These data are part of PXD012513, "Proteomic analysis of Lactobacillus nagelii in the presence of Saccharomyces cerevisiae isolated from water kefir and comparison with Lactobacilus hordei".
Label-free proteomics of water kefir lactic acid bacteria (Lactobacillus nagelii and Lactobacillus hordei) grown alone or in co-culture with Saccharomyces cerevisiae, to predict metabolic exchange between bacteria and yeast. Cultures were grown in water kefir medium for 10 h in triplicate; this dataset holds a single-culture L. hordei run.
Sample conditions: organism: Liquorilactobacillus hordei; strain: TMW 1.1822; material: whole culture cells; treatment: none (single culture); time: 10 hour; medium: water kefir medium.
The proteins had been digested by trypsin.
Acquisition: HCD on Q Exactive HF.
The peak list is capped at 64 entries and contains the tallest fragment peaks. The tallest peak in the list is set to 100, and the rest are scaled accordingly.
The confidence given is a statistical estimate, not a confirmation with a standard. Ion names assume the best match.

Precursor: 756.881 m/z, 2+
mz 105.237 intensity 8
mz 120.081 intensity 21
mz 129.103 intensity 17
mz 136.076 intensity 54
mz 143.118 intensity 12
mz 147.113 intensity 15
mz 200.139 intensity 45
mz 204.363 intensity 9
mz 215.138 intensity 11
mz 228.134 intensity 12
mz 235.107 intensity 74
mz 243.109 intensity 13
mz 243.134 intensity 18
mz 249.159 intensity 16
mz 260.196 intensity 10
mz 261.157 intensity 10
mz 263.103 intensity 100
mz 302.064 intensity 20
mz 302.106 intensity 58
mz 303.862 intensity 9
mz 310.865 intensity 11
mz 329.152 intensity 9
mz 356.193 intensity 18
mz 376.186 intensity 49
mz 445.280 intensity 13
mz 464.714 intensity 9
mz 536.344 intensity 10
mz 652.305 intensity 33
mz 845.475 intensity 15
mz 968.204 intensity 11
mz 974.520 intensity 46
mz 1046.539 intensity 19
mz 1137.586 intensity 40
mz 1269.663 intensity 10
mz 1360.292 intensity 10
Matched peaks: b2 (263.10), a2 (235.11), imm Y (136.08), b3 (376.19), y9 (974.52), IN-CO internal (200.14), y10 (1137.59), imm F (120.08), y1-H2O (129.10), y8 (845.48), y1 (147.11), y4 (445.28), IN internal (228.13), y2 (261.16)
Plausible peptides:
#1 DFLYETDIAAINK [high]
PTMs: none | Calculated monoisotopic mass: 1511.7508 Da | Explained intensity: 61% | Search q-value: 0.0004 | Neutral mass: 1511.747 Da